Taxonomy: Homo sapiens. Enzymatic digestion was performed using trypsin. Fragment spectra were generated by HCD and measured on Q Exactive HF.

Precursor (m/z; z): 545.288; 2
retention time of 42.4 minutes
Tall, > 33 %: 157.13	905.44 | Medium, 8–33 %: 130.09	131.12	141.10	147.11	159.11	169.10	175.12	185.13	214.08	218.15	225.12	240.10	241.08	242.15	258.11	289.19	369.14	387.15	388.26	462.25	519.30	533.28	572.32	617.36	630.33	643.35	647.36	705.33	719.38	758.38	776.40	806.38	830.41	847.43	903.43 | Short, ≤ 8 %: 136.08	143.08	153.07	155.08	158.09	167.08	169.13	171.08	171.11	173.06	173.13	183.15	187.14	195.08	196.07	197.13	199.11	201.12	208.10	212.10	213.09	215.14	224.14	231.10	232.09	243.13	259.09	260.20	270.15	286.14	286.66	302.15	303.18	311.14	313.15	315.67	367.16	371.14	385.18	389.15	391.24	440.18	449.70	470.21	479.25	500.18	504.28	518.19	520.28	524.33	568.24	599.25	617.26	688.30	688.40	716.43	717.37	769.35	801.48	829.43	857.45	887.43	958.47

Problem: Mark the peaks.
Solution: y1 = 147.11, y2 = 218.15, y3 = 289.19, y4 = 388.26, y5 = 519.30, y6 = 647.36, y7 = 776.40, y8 = 905.44, b2 = 185.13, y1-NH3 = 130.09, y2-NH3 = 201.12, y6-NH3 = 630.33, y6-NH3²⁺ = 315.67, y7-H2O = 758.38, y8-H2O = 887.43, a2 = 157.13, int AA = 143.08, int VA = 171.11, int IE-CO = 215.14, int IE-H2O = 225.12, int EE-CO = 231.10, int EQ-H2O = 240.10, int EE-H2O = 241.08, int VAA = 242.15, int IE = 243.13, int EQ = 258.11, int EE = 259.09, int MVA = 302.15, int EEQ-H2O = 369.14, int EQM-H2O = 371.14, int EEQ = 387.15, int EQM = 389.15, int EEQM = 518.19

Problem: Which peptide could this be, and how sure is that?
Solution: AIEEQMVAAK
Chance of being right: 99%

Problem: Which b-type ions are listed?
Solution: b2.

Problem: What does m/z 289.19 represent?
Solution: Assignment for m/z 289.19: y3, i.e. the last 3 residues (AAK), charge 1+.